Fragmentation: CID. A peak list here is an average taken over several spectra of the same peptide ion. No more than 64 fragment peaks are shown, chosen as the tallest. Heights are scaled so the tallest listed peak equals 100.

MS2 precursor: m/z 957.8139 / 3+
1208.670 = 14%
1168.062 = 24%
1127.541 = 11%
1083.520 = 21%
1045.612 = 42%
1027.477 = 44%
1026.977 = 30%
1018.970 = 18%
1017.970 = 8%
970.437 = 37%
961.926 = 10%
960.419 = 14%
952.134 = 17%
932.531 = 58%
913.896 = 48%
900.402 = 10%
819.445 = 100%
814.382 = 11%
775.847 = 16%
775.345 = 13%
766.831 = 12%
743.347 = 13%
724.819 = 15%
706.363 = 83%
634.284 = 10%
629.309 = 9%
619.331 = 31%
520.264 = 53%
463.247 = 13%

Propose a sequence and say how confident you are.
RNPNFNAGSPTEYTNYLIISVGTGSAK
Probability: 99%

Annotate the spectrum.
819.445: y(9) | 706.363: y(8) | 932.531: y(10) | 520.264: y(6) | 913.896: b(16)^2 | 1027.477: b(18)^2 M+1 | 1045.612: y(11) | 970.437: b(17)^2 | 619.331: y(7) | 1026.977: b(18)^2 | 1168.062: b(21)-NH3^2 | 1083.520: b(19)^2 | 952.134: precursor-NH3^3 | 775.847: b(14)^2 M+1 | 724.819: b(13)^2 | 1208.670: y(12) | 775.345: b(14)^2 | 743.347: b(6) | 463.247: y(5) | 766.831: b(14)-NH3^2 | 814.382: b(7) | 961.926: b(17)-NH3^2 | 634.284: b(12)-H2O^2 | 629.309: b(5) | 1017.970: b(18)-H2O^2

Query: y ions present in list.
y5, y6, y7, y8, y9, y10, y11 and y12.

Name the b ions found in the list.
b5, b6, b7, b13, b14, b16, b17, b18 and b19.

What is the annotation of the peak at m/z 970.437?
What appears at m/z 970.437 is b(17)^2, namely the first 17 residues (RNPNFNAGSPTEYTNYL), charge 2+.